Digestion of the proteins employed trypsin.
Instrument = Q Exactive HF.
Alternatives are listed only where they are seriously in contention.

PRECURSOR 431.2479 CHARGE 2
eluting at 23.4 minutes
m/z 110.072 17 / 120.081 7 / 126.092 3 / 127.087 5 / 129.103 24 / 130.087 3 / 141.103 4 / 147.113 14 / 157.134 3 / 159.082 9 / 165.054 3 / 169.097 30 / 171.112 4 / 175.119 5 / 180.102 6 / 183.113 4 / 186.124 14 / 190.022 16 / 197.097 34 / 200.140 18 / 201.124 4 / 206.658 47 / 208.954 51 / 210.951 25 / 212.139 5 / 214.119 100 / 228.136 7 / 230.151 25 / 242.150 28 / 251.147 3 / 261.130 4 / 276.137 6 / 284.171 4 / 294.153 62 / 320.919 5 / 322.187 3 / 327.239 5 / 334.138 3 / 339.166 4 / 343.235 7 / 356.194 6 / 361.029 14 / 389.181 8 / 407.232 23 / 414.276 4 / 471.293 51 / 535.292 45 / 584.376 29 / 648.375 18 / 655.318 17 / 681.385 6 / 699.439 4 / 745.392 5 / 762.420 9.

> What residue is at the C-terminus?
Lysine, symbol K.

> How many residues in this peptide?
Residues: 8.

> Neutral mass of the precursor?
Computed: 860.481 Da. Method: (m/z − 1.00728) × 2.

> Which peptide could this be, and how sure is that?
VNIGAIM(ox)K - high

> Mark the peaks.
b2 214.119
y5-CH4SO 471.293
y5 535.292
y6-CH4SO 584.376
internal-IGA 242.150
y2-CH4SO 230.151
y1-H2O 129.103
y3 407.232
y6 648.375
y1 147.113
a2 186.124
y7 762.420
y3-CH4SO 343.235
internal-NIGA 356.194
y2-H2O 276.137
y7-NH3 745.392
y1-NH3 130.087

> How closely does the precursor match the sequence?
Calculated m/z 431.2468 implies an error of +2.6 ppm.

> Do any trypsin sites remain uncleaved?
No site was missed.